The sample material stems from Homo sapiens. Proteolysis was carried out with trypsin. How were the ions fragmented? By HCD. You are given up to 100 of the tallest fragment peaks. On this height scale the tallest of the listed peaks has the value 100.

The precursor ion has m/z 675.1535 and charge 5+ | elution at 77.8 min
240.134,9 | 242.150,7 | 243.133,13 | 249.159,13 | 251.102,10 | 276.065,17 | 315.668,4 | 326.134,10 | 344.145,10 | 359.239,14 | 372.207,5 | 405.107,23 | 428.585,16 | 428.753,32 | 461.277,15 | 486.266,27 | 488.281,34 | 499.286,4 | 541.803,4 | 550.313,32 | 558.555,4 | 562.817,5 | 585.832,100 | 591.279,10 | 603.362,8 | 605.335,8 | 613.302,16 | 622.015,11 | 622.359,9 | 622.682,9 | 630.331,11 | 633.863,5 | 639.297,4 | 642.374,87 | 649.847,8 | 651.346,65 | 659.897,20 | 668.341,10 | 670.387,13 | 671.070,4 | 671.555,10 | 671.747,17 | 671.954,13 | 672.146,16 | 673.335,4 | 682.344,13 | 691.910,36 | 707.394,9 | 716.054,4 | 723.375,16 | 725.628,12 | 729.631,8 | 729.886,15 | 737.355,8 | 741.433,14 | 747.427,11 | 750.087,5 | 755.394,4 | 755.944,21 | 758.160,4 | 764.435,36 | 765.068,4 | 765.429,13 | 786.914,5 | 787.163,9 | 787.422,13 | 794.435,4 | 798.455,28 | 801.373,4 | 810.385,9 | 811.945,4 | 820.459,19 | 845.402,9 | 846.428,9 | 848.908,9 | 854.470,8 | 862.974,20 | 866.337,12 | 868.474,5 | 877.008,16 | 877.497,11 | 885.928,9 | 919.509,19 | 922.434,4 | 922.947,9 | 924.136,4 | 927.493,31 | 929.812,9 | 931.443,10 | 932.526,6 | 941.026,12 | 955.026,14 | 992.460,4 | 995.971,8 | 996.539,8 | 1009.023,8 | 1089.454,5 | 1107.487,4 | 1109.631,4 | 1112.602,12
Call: EVDLKDYEDQQKQLEQVIAKDLLPSRDR
P(correct): 99%
Close rivals: none
Formula: C145H239N41O51; Calculated monoisotopic mass: 3370.7369 Da; Backbone bonds with an ion: 17 of 27; Species: Homo sapiens; Precursor neutral mass: 3370.731 Da
Explained peaks: {"242.150": "int(QL)", "243.133": "int(LE)", "315.668": "y5++", "326.134": "b3-H2O", "344.145": "b3", "372.207": "y6++", "428.585": "y11+++", "428.753": "y7++", "486.266": "y8++", "499.286": "int(KQLE)", "541.803": "y9-NH3++", "550.313": "y9++", "585.832": "y10++", "613.302": "y5-NH3", "630.331": "y5", "633.863": "y11-NH3++", "642.374": "y11++", "670.387": "y17+++", "671.555": "prec-H2O^5", "671.747": "prec-NH3^5", "671.954": "prec-NH3^5 M+1", "682.344": "b6-H2O", "691.910": "y12++", "747.427": "y13-NH3++", "755.944": "y13++", "801.373": "b13-H2O++", "810.385": "b13++", "811.945": "y14-NH3++", "820.459": "y14++", "845.402": "b7-H2O", "877.008": "y15++", "922.434": "b15-H2O++", "929.812": "y23+++", "931.443": "b15++", "941.026": "y16++", "992.460": "b8", "1107.487": "b9"}